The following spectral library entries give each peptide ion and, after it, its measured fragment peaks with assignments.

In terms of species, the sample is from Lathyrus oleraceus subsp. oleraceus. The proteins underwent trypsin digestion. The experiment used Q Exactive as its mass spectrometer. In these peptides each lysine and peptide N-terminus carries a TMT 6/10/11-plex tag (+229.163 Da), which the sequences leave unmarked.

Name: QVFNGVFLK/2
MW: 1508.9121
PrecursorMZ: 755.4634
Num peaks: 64
110.072 1
120.081 5 imm F
173.150 7
186.153 6
188.160 2
229.167 2
230.170 46 whole tag
247.197 4
248.181 2
253.247 100
255.250 66
257.259 32
259.265 17
262.119 1
271.140 2 int NGV
304.167 1 int GVF
315.260 1
319.141 2 int FNG
330.234 19 a_1
334.244 1
349.305 1
358.229 44 b_1
373.188 2
376.276 22 y_1
401.182 1
418.208 3 int VFNG
429.302 8 a_2
441.312 1
457.297 18 b_2
472.256 1
481.313 2
489.360 11 y_2
576.371 3 a_3
604.365 9 b_3
621.393 1
636.428 17 y_3
673.390 1
690.414 2 a_4
718.408 11 b_4
735.498 3 y_4
746.953 2 p-NH3++
747.441 1
758.406 1 b_5-NH3
775.430 17 b_5
792.518 7 y_5
829.480 2
846.504 9 a_6
857.474 2 b_6-NH3
872.512 1
874.499 13 b_6
889.536 1 y_6-NH3
906.561 5 y_6
993.577 2 a_7
1021.566 6 b_7
1053.630 6 y_7
1134.659 2 b_8
1152.699 5 y_8
1263.743 1
1335.778 1
1336.785 2
1338.781 2
1352.801 4
1354.802 10
1509.922 18 p
Assignment confidence: firm, 99%

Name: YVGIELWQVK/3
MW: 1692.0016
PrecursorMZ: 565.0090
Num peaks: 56
110.072 2
120.081 2
132.081 10
136.076 2 imm Y
141.102 3
142.065 1
155.118 1
159.092 80 imm W
170.060 17
173.150 2
182.129 2
183.113 6
186.153 1
187.087 8
188.160 2
200.139 1
204.113 3
215.139 2
230.170 35 whole tag
248.181 1
253.248 36
255.254 34
257.262 28
259.267 24
272.176 2 int LW-CO
298.118 8
300.171 1 int LW
315.145 3 int WQ
331.255 1
351.312 1
359.248 1 y_1-NH3
365.238 10 a_1
375.272 1
376.275 60 y_1
393.233 29 b_1
464.307 5 a_2
475.344 50 y_2
492.302 21 b_2
520.329 1
521.330 2 a_3
549.323 67 b_3
585.392 11 y_3-H2O
586.375 26 y_3-NH3
603.403 26 y_3
634.412 20 a_4
661.421 2
662.407 46 b_4
747.458 2
754.448 1
763.455 18 a_5
789.483 6 y_4
791.450 100 b_5
858.527 2
876.540 5 a_6
904.534 20 b_6
1090.614 4 b_7
Assignment confidence: firm, 99%